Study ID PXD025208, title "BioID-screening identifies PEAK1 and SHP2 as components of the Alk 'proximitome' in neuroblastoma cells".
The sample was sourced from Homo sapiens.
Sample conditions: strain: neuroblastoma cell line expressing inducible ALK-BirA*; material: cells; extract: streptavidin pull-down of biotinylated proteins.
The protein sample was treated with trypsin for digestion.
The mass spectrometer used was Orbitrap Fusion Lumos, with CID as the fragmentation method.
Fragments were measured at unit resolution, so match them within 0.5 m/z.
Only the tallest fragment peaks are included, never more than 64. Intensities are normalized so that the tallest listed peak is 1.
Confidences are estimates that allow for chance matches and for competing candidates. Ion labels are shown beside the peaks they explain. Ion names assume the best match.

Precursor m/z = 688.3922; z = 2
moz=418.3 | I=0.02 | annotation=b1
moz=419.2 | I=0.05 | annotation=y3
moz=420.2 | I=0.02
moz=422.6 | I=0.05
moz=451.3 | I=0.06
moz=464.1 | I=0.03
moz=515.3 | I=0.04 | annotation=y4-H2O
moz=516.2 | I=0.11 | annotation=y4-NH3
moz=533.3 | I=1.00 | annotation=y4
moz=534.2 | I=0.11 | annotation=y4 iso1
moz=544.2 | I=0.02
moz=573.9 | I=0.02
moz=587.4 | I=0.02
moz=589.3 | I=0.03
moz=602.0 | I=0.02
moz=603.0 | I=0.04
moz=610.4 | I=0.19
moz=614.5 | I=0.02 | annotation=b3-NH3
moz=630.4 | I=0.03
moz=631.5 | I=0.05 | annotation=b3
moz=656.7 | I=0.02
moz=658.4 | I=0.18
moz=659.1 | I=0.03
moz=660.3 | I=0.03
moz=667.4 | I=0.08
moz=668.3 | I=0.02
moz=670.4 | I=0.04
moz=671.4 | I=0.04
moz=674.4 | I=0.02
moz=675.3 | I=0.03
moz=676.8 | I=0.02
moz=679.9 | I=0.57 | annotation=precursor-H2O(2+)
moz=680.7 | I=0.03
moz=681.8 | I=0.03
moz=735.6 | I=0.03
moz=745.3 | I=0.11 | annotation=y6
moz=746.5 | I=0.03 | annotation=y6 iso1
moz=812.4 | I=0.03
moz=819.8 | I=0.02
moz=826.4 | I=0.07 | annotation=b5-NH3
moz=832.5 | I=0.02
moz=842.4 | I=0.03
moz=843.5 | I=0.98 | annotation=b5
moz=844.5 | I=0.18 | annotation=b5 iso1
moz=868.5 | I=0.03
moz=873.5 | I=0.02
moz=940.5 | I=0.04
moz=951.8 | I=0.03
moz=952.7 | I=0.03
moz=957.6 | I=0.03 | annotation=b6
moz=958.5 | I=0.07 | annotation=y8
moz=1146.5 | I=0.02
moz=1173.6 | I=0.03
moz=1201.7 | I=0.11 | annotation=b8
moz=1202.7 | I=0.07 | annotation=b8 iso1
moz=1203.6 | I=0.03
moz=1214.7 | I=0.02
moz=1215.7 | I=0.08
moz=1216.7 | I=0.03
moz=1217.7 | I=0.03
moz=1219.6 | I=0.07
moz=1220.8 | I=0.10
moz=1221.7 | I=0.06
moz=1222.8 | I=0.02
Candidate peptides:
#1 (+304.21)-IGRPDNPFR: 99%
Formula: C55[13C]7H99N17[15N]2O16
Monoisotopic mass: 1374.7693 Da
Explained intensity: 66%
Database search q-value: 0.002
Protein's organism: Homo sapiens
Measured neutral mass: 1374.770 Da
Order not fixed by the main ion series: G2-R3, P4-D5, P7-F8